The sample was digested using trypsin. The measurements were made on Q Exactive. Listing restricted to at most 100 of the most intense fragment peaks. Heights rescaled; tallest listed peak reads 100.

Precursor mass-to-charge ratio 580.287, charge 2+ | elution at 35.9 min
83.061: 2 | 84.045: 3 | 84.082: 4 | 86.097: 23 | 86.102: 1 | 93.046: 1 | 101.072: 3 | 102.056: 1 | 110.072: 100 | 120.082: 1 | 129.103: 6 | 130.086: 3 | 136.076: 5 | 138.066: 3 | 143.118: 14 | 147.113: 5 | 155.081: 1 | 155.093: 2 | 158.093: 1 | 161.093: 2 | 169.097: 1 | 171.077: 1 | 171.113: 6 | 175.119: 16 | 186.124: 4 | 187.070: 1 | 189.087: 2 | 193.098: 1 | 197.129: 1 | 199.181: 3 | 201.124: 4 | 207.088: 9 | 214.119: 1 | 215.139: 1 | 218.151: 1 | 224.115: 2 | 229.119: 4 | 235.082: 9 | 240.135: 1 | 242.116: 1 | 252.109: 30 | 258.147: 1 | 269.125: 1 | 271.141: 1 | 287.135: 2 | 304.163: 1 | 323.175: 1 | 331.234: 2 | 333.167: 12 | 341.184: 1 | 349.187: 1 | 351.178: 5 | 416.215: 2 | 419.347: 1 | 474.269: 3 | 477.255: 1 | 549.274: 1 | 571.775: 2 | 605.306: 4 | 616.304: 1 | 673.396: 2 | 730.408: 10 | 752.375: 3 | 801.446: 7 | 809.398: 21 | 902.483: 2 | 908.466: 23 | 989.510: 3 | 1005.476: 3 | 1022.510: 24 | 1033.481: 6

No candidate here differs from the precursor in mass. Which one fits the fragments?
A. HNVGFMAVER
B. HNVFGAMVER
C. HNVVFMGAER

The answer is A.

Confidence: 99%
Peak assignments:
175.119: y1
304.163: y2
474.269: y4
605.306: y5
752.375: y6
809.398: y7
908.466: y8
1022.510: y9
252.109: b2
351.178: b3
158.093: y1-NH3
287.135: y2-NH3
1005.476: y9-NH3
235.082: b2-NH3
333.167: b3-H2O
224.115: a2
571.775: precursor-NH3++
186.124: NV-CO internal
201.124: VE-CO internal
214.119: NV internal
229.119: VE internal
271.141: NVG internal
84.045: imm(E-H2O)
102.056: imm(E)
110.072: imm(H)
120.082: imm(F)
Further peaks fit a co-eluting peptide: GLSTAGGEGVALK (2+, m/z 580.32): y1 147.113, b2 171.113, b3 258.147, y3 331.234, y8 730.408, y9 801.446